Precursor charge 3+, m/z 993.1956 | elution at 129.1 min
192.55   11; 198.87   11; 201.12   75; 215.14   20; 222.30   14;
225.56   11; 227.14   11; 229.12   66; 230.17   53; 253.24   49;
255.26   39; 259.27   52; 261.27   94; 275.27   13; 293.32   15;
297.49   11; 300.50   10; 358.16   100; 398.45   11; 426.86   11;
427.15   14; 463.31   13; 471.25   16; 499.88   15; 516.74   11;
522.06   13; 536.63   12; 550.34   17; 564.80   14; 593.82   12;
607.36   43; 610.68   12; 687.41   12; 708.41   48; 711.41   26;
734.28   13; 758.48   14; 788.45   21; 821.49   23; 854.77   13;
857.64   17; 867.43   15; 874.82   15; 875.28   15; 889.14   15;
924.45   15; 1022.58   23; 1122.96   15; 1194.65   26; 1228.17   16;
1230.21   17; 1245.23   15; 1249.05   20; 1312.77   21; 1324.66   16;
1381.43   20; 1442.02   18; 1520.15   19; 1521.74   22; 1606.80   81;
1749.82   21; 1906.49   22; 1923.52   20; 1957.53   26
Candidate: DLEIITTNNK(tmt)PGEEATNSLTGSSK(tmt)
Est. probability: 90%
Error: -0.3 ppm; Intensity explained: 38%; Bond coverage: 11 of 23; Protein: Uncharacterized protein (MGAL_10B030373, A0A8B6DR16); Location: 1076-1099; Measured neutral mass: 2976.565 Da; Order not fixed by the main ion series: D1-L2, I5-K10, P11-E14, A15-T16, N17-S18, S23-K24
Identified fragments:
192.55   11 ?; 198.87   11 ?; 201.12   75 a2; 215.14   20 ?; 222.30   14 ?;
225.56   11 ?; 227.14   11 ?; 229.12   66 b2; 230.17   53 intact tag; 253.24   49 ?;
255.26   39 ?; 259.27   52 ?; 261.27   94 ?; 275.27   13 ?; 293.32   15 ?;
297.49   11 ?; 300.50   10 ?; 358.16   100 b3; 398.45   11 ?; 426.86   11 ?;
427.15   14 ?; 463.31   13 y2; 471.25   16 b4; 499.88   15 ?; 516.74   11 ?;
522.06   13 ?; 536.63   12 ?; 550.34   17 y3; 564.80   14 ?; 593.82   12 ?;
607.36   43 y4; 610.68   12 ?; 687.41   12 ?; 708.41   48 y5; 711.41   26 ?;
734.28   13 ?; 758.48   14 ?; 788.45   21 ?; 821.49   23 y6; 854.77   13 ?;
857.64   17 ?; 867.43   15 ?; 874.82   15 ?; 875.28   15 ?; 889.14   15 ?;
924.45   15 ?; 1022.58   23 y8; 1122.96   15 ?; 1194.65   26 y10; 1228.17   16 ?;
1230.21   17 ?; 1245.23   15 ?; 1249.05   20 ?; 1312.77   21 ?; 1324.66   16 ?;
1381.43   20 ?; 1442.02   18 ?; 1520.15   19 ?; 1521.74   22 ?; 1606.80   81 y14;
1749.82   21 ?; 1906.49   22 ?; 1923.52   20 ?; 1957.53   26 ?

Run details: Species of origin: Mytilus galloprovincialis. Mediterranean mussels were exposed for 7 and 28 days to seawater (control), an acetone solvent control, or 10 µg/L of the flame retardant TDCPP, and their gill proteomes were compared. Gill protein pools from the six treatments were labelled with TMT 6-plex, with one pool per treatment in each of three multiplexed experiments. Each experiment was split into eight high-pH reversed-phase fractions. Conditions of this sample: run type: fraction series; material: gills; mixed conditions: control, solvent control (acetone) and TDCPP 10 µg/L at 7 and 28 days; extract: high pH reversed-phase peptide fraction; fraction: fraction 3. enzyme=trypsin. MS used: LTQ Orbitrap Elite.